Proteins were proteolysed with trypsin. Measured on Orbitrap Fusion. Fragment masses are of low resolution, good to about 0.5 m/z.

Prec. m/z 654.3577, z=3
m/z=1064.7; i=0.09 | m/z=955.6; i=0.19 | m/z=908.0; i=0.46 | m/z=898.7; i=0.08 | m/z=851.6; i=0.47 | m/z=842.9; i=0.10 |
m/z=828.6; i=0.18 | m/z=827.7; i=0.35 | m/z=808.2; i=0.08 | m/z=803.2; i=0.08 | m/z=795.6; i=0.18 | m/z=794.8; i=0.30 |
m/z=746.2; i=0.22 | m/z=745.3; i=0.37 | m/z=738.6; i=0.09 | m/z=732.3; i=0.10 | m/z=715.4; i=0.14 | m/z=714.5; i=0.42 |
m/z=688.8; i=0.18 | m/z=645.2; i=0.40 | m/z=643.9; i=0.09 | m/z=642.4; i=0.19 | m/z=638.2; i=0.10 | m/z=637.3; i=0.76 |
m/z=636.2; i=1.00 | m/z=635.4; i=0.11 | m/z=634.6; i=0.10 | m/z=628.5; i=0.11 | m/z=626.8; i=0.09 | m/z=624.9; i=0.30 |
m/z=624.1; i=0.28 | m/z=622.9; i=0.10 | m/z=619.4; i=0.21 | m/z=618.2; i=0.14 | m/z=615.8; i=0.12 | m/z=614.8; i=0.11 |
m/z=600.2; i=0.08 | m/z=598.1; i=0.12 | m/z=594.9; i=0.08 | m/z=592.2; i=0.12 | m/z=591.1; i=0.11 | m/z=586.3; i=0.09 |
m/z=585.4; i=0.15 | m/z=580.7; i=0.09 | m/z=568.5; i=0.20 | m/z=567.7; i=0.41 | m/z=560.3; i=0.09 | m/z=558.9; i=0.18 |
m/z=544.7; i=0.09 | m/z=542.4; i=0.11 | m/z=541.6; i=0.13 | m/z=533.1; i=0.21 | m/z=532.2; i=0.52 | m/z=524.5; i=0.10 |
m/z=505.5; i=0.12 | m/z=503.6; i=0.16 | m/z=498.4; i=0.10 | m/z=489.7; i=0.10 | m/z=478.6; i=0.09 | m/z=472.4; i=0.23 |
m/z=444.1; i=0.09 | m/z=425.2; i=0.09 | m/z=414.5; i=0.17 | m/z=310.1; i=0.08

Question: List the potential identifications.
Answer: AAHPELEEEGALEIVIIK
P(correct): 99%

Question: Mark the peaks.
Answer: b10^2 at 532.2, b16^2 at 851.6, b17^2 at 908.0, y6 at 714.5, b11^2 at 567.7, b14^2 at 745.3, y7 at 827.7, y4 at 472.4, b6 at 619.4, y9 at 955.6, b13^2 at 688.8, y7 iso1 at 828.6, b11-18^2 at 558.9, y7^2 at 414.5, y5 at 585.4, y6 iso1 at 715.4, y9^2 at 478.6, y8 at 898.7

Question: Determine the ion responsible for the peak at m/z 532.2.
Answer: The peak at m/z 532.2 is assigned to b10^2, which represents the first 10 residues (AAHPELEEEG), charge 2+.

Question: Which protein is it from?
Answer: Porphobilinogen deaminase, chloroplastic (KP509_01G124300, A0A8T2VH54), residues 105 to 122.